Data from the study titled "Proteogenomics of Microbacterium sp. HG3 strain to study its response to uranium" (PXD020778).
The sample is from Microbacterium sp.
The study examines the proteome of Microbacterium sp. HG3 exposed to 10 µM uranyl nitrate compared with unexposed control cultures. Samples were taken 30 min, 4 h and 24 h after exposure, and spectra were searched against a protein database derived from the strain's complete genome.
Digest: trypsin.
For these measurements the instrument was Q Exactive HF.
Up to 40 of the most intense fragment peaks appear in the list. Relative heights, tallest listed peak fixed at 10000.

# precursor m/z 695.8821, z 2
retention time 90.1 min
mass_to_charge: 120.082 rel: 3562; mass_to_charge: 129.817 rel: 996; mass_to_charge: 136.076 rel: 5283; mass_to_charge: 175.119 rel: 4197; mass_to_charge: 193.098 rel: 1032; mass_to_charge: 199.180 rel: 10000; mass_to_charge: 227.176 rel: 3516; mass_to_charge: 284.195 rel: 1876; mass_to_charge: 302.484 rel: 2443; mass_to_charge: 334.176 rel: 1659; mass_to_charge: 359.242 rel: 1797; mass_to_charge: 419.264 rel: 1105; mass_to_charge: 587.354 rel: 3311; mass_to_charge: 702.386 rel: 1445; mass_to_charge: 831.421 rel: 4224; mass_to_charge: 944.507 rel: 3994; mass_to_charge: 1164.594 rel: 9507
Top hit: LLGYLQ(deam)DIDIAR - firm
PTMs: deamidation on Q6
Molecular formula: C63H103N15O20
Calculated mass: 1389.7504 Da
Error: -0.5 ppm
Matched intensity: 85%
Cleavages seen: 8 of 11
Labelled peaks:
136.08  imm Y
175.12  y1
199.18  a2
227.18  b2
284.20  b3
334.18  int LGY
359.24  y3
587.35  y5
702.39  y6
831.42  y7
944.51  y8
1164.59  y10